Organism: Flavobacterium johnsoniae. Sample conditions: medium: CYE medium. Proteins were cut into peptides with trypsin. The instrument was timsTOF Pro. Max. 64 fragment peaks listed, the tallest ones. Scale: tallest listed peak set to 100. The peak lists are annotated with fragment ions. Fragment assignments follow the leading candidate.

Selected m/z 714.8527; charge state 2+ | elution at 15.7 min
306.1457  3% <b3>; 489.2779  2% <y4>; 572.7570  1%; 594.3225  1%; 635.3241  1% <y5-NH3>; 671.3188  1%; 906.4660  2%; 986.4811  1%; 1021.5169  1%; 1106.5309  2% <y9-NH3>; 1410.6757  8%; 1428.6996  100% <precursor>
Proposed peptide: AYASNRNYLSNR
Posterior probability: 60%
Not ruled out: another sequence or form 40%